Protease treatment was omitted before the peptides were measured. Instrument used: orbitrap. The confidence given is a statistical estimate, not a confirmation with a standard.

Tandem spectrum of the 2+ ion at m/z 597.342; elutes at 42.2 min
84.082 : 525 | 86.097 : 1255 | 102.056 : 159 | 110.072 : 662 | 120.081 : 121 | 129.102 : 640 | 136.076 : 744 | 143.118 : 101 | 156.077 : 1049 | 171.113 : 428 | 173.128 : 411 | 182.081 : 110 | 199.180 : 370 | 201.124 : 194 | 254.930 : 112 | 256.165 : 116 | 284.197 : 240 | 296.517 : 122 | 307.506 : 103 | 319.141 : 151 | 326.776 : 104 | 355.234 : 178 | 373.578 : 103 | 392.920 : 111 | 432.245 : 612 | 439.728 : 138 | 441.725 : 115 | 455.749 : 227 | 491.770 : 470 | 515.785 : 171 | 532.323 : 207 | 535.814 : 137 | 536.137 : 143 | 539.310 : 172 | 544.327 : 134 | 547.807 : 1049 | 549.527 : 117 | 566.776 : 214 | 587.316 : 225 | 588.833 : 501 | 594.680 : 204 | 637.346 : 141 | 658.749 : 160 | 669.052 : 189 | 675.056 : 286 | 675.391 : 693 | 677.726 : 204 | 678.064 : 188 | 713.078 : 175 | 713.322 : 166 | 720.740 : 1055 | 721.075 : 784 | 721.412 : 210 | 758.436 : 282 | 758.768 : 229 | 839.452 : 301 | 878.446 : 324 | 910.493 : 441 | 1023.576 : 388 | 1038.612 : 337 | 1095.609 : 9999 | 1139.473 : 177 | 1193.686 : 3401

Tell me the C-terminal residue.
Histidine (H)

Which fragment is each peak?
{"prec+": 1193.686, "immonium L/I": 86.097, "y1+": 156.077, "y10++": 547.807, "immonium Y": 136.076, "immonium H": 110.072, "immonium K-NH3": 84.082, "prec-NH3++": 588.833, "y8+": 910.493, "b2+": 171.113, "y9+": 1023.576, "b10+": 1038.612, "y7+": 839.452, "b3+": 284.197, "y8++": 455.749, "b4+": 355.234, "y2+": 319.141, "int AIA": 256.165, "a2+": 143.118}

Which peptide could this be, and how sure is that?
VAIALKAAHYH
Estimated confidence: near certain
Lower-ranked matches: none close

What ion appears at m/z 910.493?
You are looking at y8+ at m/z 910.493, which corresponds to the last 8 residues (ALKAAHYH), charge 1+.

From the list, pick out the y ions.
y1, y2, y7, y8, y9 and y10.

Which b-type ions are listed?
b2, b3, b4 and b10.

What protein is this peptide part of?
Protein S100-A12 (S100A12, P80511), residues 78 to 88.